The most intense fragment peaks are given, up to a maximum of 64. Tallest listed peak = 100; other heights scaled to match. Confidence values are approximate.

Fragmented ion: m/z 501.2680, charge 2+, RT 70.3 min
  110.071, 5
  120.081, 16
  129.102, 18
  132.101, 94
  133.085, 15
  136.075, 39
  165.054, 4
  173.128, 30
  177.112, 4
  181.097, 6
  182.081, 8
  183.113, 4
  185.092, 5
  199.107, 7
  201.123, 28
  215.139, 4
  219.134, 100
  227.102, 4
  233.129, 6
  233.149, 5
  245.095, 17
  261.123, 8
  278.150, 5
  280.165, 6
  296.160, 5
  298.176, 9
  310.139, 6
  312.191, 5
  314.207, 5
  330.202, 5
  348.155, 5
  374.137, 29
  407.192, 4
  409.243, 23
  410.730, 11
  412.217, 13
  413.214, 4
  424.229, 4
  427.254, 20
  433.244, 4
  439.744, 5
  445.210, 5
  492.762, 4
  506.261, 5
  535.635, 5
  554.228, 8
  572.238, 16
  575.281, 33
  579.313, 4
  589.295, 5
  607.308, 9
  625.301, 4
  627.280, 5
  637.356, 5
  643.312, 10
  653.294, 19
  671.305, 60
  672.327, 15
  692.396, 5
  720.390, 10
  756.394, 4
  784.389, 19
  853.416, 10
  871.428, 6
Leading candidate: PPDPPAPPTL
Posterior probability: 45%
Close rivals: YPSINPPTL (40%); PPDPPAPPTI (10%)
Neutral mass: 1000.521 Da
Peak identities, assuming the first:
132.101 y1+
215.139 y2-H2O+
233.149 y2+
278.150 int(PPT-H2O)
296.160 int(PPT)
310.139 b3+
312.191 y3-H2O+
330.202 y3+
407.192 b4+
409.243 y4-H2O+
427.254 y4+
575.281 b6+
692.396 y7+

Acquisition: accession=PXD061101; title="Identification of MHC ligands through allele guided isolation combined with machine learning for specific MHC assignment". The material is from Homo sapiens. Sample details: strain: LP-1; material: cell line MHC class I immunopeptides; extract: 50% acetonitrile C18 elution. No protease was added before measurement. Mass spectrometer: Q Exactive. Fragmentation method: HCD.